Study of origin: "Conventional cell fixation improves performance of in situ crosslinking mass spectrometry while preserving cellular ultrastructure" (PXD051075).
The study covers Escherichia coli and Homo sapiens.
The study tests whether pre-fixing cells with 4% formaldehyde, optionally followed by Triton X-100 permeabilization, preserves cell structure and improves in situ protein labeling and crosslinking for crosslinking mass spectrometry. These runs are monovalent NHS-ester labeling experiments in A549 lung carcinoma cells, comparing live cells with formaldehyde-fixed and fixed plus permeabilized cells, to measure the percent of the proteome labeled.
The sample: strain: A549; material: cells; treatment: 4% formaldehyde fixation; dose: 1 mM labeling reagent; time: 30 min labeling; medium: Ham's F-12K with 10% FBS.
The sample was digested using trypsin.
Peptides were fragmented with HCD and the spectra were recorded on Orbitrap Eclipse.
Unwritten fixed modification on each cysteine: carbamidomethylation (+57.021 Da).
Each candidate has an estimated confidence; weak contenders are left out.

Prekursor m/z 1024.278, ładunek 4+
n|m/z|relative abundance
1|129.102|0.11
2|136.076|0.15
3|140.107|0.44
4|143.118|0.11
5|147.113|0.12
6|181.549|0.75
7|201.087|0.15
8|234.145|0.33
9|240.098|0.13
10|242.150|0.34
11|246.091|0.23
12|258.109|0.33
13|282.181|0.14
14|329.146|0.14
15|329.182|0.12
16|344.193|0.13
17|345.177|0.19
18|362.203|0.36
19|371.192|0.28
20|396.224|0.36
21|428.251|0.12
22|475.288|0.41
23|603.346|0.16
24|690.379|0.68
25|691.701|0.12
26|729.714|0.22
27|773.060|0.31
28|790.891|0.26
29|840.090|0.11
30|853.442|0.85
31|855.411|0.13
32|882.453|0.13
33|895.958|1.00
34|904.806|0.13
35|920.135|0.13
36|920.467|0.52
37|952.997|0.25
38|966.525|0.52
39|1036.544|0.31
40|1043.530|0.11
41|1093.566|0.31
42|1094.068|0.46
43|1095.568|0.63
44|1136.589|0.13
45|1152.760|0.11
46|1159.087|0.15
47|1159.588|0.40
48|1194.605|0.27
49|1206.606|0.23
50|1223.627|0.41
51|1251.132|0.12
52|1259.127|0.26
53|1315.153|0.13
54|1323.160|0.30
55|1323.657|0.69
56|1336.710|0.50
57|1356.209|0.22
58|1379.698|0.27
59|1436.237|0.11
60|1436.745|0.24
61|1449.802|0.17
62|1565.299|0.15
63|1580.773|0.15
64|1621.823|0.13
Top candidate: GITGVEDKESWHGK(prop)PLPK(prop)NMAEQIIQEIYSQIQSK
Confidence: weak, 60%
Close rivals: GITGVEDK(prop)ESWHGKPLPK(prop)NMAEQIIQEIYSQIQSK (very weak, 30%)
Observed mass: 4093.083 Da
Fragment assignments, assuming the first: y1-H2O 129.10, imm Y 136.08, a2 143.12, y1 147.11, internal AE 201.09, y2 234.15, internal EQ-H2O 240.10, internal GK(prop) 242.15, internal NM 246.09, internal EQ 258.11, internal K(prop)P 282.18, internal AEQ 329.15, b4 329.18, y3-H2O 344.19, y3-NH3 345.18, y3 362.20, internal EQI 371.19, internal PK(prop)N 396.22, b5 428.25, y4 475.29, y5 603.35, y6 690.38, b20+++ 773.06, b14++ 790.89, y7 853.44, b16++ 895.96, b24+++ 920.14, y8 966.53, b18++ 1036.54, b27+++ 1043.53, b19++ 1093.57, b19++ 13C 1094.07, y9 1095.57, b20++ 1159.09, b20++ 13C 1159.59, b21++ 1194.61, y10-NH3 1206.61, y10 1223.63, b22++ 1259.13, b23++ 1323.16, b23++ 13C 1323.66, y11 1336.71, b24++ 1379.70, b25++ 1436.24, b25++ 13C 1436.75, y12 1449.80, b14 1580.77